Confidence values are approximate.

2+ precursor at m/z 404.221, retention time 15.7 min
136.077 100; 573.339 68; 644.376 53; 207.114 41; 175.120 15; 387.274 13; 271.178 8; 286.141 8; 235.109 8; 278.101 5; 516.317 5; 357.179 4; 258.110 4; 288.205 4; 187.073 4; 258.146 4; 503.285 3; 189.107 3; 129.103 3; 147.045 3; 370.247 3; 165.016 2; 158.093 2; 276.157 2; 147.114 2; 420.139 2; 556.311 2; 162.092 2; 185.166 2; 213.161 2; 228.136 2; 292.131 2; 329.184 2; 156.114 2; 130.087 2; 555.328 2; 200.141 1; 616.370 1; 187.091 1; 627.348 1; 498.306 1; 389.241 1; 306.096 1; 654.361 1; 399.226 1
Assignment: YAGEVIR
Est. probability: 0.99
Next best: -
Theoretical neutral mass: 806.4287 Da
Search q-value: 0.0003
Protein: Large ribosomal subunit protein uL6 (rplF, Q1Q161)
Residues: 169-175
Protein's organism: Kuenenia stuttgartiensis
Measured neutral mass: 806.427 Da
Ions assigned:
136.077 100 "imm(Y)"; 573.339 68 "y5"; 644.376 53 "y6"; 207.114 41 "a2"; 175.120 15 "y1"; 387.274 13 "y3"; 271.178 8 "y2-17"; 286.141 8 "internal-GEV"; 235.109 8 "b2"; 278.101 5 "?"; 516.317 5 "y4"; 357.179 4 "internal-AGEV"; 258.110 4 "internal-AGE"; 288.205 4 "y2"; 187.073 4 "internal-GE"; 258.146 4 "?"; 503.285 3 "?"; 189.107 3 "?"; 129.103 3 "?"; 147.045 3 "?"; 370.247 3 "y3-17"; 165.016 2 "?"; 158.093 2 "y1-17"; 276.157 2 "?"; 147.114 2 "?"; 420.139 2 "?"; 556.311 2 "y5-17"; 162.092 2 "?"; 185.166 2 "internal-VI-28"; 213.161 2 "internal-VI"; 228.136 2 "?"; 292.131 2 "b3"; 329.184 2 "?"; 156.114 2 "?"; 130.087 2 "?"; 555.328 2 "y5-18"; 200.141 1 "?"; 616.370 1 "?"; 187.091 1 "?"; 627.348 1 "y6-17"; 498.306 1 "y4-18"; 389.241 1 "?"; 306.096 1 "?"; 654.361 1 "?"; 399.226 1 "internal-GEVI"

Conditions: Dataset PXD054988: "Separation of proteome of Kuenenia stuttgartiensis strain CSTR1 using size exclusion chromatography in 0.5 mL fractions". The origin of the sample is Candidatus Kuenenia stuttgartensis. Digestion: trypsin. Recorded with HCD fragmentation (instrument: Orbitrap Fusion).